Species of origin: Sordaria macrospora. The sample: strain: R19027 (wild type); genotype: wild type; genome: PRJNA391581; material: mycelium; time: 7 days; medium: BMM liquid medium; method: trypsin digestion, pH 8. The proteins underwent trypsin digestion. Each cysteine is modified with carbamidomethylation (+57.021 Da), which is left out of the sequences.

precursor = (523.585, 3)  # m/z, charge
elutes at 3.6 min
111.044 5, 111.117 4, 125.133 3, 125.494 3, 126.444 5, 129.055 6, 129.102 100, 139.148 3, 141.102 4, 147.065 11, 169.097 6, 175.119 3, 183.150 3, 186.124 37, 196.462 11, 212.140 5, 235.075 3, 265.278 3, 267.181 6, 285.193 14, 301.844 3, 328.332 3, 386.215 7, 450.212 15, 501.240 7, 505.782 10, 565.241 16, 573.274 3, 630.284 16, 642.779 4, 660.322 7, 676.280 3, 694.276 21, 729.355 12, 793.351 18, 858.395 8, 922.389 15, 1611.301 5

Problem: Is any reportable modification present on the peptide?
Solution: Yes, it is modified: oxidation on M5 and oxidation on M12.

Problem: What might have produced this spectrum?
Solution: GKVSM(+15.99)KEVEDQM(+15.99)R
Match confidence: 0.99
Other candidates: nothing close

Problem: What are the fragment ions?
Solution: 169.097 is b2-17; 175.119 is y1; 186.124 is b2; 235.075 is int(SM(+15.99)); 267.181 is b3-18; 285.193 is b3; 386.215 is y3-64; 450.212 is y3; 501.240 is y4-64; 565.241 is y4; 630.284 is y5-64; 642.779 is y10^2+; 676.280 is y5-18; 694.276 is y5; 729.355 is y6-64; 793.351 is y6; 858.395 is y7-64; 922.389 is y7

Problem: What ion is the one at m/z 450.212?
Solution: m/z 450.212 = y3; the last 3 residues (QMR), charge 1+.